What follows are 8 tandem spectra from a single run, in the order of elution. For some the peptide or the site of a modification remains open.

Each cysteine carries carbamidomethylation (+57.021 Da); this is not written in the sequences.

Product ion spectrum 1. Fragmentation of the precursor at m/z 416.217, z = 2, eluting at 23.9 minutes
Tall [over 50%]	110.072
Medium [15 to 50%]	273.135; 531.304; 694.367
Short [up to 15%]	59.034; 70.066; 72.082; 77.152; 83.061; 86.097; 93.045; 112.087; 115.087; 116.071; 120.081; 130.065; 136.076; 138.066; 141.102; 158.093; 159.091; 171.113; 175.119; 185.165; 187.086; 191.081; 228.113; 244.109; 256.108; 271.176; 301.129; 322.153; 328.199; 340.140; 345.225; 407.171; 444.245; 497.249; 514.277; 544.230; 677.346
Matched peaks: no ion series assigned
First choice: no reliable match

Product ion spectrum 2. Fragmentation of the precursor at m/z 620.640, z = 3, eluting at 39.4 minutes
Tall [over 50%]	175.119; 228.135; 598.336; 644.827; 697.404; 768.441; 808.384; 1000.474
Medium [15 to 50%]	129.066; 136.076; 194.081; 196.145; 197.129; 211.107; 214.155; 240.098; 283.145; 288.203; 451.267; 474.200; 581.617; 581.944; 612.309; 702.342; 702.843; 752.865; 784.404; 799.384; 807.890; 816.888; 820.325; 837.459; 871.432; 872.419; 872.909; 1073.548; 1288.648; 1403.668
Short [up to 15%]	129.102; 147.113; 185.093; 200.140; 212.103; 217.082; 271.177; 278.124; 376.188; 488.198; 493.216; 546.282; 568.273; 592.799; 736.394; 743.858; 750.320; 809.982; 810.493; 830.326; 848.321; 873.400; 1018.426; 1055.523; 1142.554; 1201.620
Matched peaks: imm. Y 136.076 | y1 175.119 | a2 200.140 | b2-NH3 211.107 | int. TD 217.082 | b2 228.135 | y2-NH3 271.177 | y2 288.203 | y3 451.267 | y10-NH3++ 592.799 | y4 598.336 | y11++ 644.827 | y5 697.404 | y12++ 702.342 | y12++ 13C 702.843 | y13-H2O++ 743.858 | y13++ 752.865 | y6 768.441 | y14-H2O++ 807.890 | y14-NH3++ 808.384 | y14++ 816.888 | y9 1073.548 | y10 1201.620 | y11 1288.648 | y12 1403.668
First choice: VQQTDSQN[Ammonia-loss]AHAVFYLR
ID confidence: 0.65
Next best: VQQTDSQ[Ammonia-loss]NAHAVFYLR, probability 0.05
The peaks do not settle the modification site.

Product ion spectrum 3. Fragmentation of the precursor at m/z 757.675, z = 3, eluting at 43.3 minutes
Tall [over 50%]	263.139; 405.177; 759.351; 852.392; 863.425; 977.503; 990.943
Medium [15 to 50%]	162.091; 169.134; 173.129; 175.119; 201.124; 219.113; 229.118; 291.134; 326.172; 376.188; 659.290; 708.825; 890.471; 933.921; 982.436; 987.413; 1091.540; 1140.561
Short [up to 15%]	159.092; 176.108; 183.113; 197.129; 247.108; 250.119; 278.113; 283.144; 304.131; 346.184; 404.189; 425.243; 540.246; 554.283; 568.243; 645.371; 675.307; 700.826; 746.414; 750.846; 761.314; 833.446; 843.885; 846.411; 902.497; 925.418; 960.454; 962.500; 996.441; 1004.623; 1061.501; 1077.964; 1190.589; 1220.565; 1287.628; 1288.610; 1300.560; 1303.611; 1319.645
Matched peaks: imm. W 159.092 | int. TV-CO 173.129 | y1 175.119 | int. TV-H2O 183.113 | int. TV 201.124 | int. YN-CO 250.119 | a2 263.139 | int. YN 278.113 | b2 291.134 | y3 404.189 | b3 405.177 | a4 540.246 | b4 568.243 | y11++ 659.290 | y12++ 708.825 | y13++ 759.351 | y6 761.314 | y14-NH3++ 843.885 | y14++ 852.392 | b15-H2O++ 925.418 | y15++ 933.921 | b16-H2O++ 982.436 | y8 987.413 | y16++ 990.943 | y11-NH3 1300.560
First choice: [Delta:H(2)C(2)]-TYNYWTVSSRPENNENDR
ID confidence: 0.60

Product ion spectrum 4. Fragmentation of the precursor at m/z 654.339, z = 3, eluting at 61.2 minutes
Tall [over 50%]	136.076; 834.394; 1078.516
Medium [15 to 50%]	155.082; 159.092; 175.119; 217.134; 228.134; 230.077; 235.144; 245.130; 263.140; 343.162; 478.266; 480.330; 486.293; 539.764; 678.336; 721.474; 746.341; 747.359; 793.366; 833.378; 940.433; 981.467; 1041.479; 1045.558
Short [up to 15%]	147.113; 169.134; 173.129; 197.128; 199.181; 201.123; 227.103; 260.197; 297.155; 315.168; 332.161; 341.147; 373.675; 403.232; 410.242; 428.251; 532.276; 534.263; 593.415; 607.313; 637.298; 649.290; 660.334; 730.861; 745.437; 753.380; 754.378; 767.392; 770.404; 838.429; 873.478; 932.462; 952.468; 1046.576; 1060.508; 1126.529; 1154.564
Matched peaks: y1 175.119 | b2 228.134 | b3-H2O 297.155 | b3 315.168 | int. PFS 332.161 | int. LN[Deamidated]N 343.162 | y3 403.232 | b4-H2O 410.242 | b4 428.251 | y4 532.276 | y9++ 539.764 | y5 660.334 | y6 747.359 | b7-NH3 753.380 | y13++ 767.392 | b7 770.404 | y7 834.394 | y8 981.467 | y9-H2O 1060.508 | y9 1078.516
First choice: VQSLLN[Deamidated]NIPFSSQEIDR
ID confidence: 0.50
Next best: VQSLLNN[Deamidated]IPFSSQEIDR, probability 0.45
The peaks do not settle the modification site.

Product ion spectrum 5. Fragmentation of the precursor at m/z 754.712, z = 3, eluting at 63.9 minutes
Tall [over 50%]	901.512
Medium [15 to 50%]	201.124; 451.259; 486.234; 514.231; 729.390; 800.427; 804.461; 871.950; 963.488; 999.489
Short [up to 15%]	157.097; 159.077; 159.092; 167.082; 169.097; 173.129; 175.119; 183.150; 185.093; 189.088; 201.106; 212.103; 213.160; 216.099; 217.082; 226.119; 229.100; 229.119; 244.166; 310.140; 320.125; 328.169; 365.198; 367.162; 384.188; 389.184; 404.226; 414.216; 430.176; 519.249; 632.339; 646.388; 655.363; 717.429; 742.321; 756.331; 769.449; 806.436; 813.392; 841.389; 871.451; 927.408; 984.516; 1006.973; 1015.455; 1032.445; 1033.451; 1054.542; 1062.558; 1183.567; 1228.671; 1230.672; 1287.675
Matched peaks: b2 159.077 | y1 175.119 | b3-H2O 212.103 | int. PPD 310.140 | int. DGF 320.125 | int. PMV 328.169 | int. PPDG 367.162 | b5-H2O 430.176 | y9++ 451.259 | int. PPDGF 514.231 | y6 646.388 | y7 717.429 | y8 804.461 | y17++ 871.451 | y17++ 13C 871.950 | y9 901.512 | y19-H2O++ 963.488 | b11 1032.445 | b11 13C 1033.451 | y12 1228.671
First choice: ASASMAPPDGFPMVPSASSALIR as its M+2 isotope
ID confidence: 0.90
Residues the ladder does not order: A1-S2, A3-A6, P7-F11, P12-V14, S18-I22

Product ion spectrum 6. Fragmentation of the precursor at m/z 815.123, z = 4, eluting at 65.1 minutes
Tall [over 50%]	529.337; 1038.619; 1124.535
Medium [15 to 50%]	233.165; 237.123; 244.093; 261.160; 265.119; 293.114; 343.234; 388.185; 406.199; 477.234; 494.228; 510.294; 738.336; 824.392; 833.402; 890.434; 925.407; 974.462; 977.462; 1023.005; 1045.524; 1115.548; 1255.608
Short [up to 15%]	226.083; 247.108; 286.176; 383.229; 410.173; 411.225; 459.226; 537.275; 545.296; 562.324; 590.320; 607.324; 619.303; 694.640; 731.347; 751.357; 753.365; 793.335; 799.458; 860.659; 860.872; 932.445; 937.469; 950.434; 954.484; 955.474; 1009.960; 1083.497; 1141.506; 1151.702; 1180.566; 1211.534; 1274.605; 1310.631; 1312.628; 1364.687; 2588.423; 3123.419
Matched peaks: a2 237.123 | b2-H2O 247.108 | b2 265.119 | y4 494.228 | y5 607.324 | b13++ 738.336 | b8-NH3 793.335 | y7 833.402 | b15++ 860.872 | y8 890.434 | b16++ 925.407 | y9 977.462 | y10 1124.535 | y12 1310.631
First choice: YTGSSSNLHIWNDMNEPSVFSGPEITMDK as its M+1 isotope
ID confidence: 0.90
Residues the ladder does not order: Y1-T2, G3-D13, M14-N15, S18-V19, P23-E24, T26-K29

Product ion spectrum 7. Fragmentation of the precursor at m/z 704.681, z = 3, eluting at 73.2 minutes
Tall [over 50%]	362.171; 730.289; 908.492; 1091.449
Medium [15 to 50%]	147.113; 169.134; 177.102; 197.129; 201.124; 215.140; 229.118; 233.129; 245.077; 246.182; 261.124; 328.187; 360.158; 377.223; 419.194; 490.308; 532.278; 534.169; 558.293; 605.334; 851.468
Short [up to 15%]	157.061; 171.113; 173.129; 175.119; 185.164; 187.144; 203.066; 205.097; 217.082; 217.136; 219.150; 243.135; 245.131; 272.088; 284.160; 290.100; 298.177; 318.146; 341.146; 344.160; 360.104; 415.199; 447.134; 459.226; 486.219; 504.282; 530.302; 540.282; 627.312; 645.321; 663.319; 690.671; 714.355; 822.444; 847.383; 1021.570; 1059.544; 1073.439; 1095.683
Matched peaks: y1 147.113 | int. PV-CO 169.134 | int. LG 171.113 | int. GF-CO 177.102 | int. PV 197.129 | int. DL-CO 201.124 | int. SD 203.066 | int. GF 205.097 | int. DE-CO 217.082 | int. LM-CO 217.136 | int. DL 229.118 | a2 233.129 | int. DE 245.077 | int. LM 245.131 | y2 246.182 | b2 261.124 | int. SSD-H2O 272.088 | int. PVS 284.160 | int. SSD 290.100 | int. TPV 298.177 | int. VDL 328.187 | b3-H2O 344.160 | int. DED 360.104 | int. DLM 360.158 | b3 362.171 | y3 377.223 | int. GFVD 419.194 | int. SDED 447.134 | b4 459.226 | int. PVSSD 486.219 | y4 490.308 | a5 530.302 | b5-H2O 540.282 | b5 558.293 | y5 605.334 | b6-H2O 627.312 | b6 645.321 | b7-H2O 714.355 | b8 847.383 | y7 851.468 | y8 908.492 | y9 1021.570 | b10-H2O 1073.439 | b10 1091.449
First choice: PYTPVSSDEDLGFVDLMVK
ID confidence: 0.99
Residues the ladder does not order: P1-Y2, S7-D8, E9-D10, F13-V14

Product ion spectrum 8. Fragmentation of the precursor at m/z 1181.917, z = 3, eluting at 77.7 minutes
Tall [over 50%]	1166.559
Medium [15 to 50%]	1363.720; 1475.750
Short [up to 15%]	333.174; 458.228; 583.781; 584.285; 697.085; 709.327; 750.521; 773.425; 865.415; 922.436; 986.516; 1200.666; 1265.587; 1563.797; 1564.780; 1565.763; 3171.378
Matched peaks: y12++ 583.781 | y12++ 13C 584.285 | y7 709.327 | y9 865.415 | y10 922.436 | y12 1166.559 | y15 1475.750
First choice: VSEQLNAGNVYVNTYNDVSPLVPFGGVGESGFGR as its M+1 isotope
ID confidence: 0.55

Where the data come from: The enzyme used for digestion was trypsin. Fragment ions were generated by HCD.